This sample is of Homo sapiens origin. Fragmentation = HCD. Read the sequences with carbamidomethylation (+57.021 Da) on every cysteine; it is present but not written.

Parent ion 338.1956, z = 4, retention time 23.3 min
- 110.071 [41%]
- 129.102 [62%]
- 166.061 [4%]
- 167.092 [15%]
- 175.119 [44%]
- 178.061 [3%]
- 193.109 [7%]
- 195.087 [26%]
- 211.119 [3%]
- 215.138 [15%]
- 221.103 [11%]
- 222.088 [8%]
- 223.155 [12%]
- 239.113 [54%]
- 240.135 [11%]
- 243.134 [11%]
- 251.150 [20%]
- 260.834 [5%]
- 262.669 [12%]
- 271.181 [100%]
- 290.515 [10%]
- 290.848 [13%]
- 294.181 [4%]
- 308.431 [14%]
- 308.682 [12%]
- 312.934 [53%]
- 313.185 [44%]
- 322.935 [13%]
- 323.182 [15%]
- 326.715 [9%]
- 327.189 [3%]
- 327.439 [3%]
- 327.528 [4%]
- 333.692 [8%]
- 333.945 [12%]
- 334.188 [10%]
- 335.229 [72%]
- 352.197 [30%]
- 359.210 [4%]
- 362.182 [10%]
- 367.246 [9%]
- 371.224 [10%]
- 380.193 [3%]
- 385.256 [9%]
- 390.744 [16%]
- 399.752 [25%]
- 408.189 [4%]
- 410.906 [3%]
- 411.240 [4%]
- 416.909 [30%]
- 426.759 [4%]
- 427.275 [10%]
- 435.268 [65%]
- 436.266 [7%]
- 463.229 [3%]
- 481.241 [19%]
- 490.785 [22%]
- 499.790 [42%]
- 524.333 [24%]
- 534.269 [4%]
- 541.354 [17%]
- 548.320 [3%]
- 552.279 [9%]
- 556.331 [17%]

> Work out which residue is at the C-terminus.
Arginine [R].

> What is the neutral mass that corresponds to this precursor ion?
1348.753 Da; that is (m/z − 1.00728) times 4.

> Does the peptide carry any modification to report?
No, there is none to report.

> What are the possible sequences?
  THLEAEKPLRR [0.99]

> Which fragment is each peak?
110.07 imm. H; 175.12 y_1; 211.12 a_2; 215.14 internal LE-CO; 221.10 b_2-H2O; 223.16 internal HL-CO; 239.11 b_2; 243.13 internal LE; 251.15 internal HL; 262.67 y_4-NH3++; 271.18 y_4++; 290.52 y_7+++; 312.93 y_10++++; 313.19 y_10++++ isotope; 326.72 y_5-NH3++; 333.69 precursor-H2O++++; 333.95 precursor-H2O++++ isotope; 334.19 b_3-H2O; 335.23 y_5++; 352.20 b_3; 362.18 internal HLE-H2O; 367.25 internal PLR; 371.22 y_9+++; 380.19 internal HLE; 390.74 y_6-H2O++; 399.75 y_6++; 416.91 y_10+++; 426.76 y_7-NH3++; 427.28 y_3-NH3; 435.27 y_7++; 463.23 b_4-H2O; 481.24 b_4; 490.79 y_8-H2O++; 499.79 y_8++; 524.33 y_4-NH3; 534.27 b_5-H2O; 541.35 y_4; 552.28 b_5; 556.33 y_9++